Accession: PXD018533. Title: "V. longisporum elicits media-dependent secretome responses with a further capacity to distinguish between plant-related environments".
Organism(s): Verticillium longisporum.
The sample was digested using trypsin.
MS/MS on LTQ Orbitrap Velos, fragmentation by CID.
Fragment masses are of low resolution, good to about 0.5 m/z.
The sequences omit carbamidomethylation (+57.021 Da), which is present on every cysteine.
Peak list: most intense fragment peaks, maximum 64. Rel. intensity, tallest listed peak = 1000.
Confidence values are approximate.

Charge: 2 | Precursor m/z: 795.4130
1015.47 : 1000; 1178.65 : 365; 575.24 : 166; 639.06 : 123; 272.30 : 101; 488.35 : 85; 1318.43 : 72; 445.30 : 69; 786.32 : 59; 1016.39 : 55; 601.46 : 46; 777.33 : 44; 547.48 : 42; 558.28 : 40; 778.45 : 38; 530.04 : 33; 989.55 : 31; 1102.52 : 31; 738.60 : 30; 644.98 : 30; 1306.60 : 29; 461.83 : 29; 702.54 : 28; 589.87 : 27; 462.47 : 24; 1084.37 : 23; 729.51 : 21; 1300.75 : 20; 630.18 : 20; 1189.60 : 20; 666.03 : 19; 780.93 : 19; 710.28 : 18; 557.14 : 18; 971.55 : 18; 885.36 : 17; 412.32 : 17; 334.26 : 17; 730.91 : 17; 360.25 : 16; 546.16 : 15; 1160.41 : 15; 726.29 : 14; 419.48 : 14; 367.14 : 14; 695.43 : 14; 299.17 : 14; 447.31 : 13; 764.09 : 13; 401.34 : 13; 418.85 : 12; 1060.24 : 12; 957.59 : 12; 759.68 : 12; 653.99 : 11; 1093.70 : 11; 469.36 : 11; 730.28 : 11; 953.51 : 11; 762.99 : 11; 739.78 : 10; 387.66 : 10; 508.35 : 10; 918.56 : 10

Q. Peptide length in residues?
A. Length: 14 residues.

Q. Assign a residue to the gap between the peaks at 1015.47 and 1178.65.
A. The two peaks differ by 163.18; this matches tyrosine (Y), residue mass 163.06.

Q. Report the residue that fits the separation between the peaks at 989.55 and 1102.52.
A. Spacing 112.97 -> leucine or isoleucine (L/I), residue mass 113.08.

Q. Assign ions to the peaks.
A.
y9 1015.47
y10 1178.65
b5 575.24
y2 272.30
y4 488.35
y9 M+1 1016.39
y5 601.46
a5 547.48
b5-NH3 558.28
b9 989.55
b10 1102.52
y11-H2O²⁺ 644.98
y11 1306.60
y6 702.54
y10²⁺ 589.87
b12-H2O 1300.75

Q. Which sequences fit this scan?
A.
1) IGLQYPESTISEPR (99%)

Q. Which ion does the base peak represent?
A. m/z 1015.47 is y9: the last 9 residues (PESTISEPR), charge 1+.

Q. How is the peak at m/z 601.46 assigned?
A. m/z 601.46 is y5: the last 5 residues (ISEPR), charge 1+.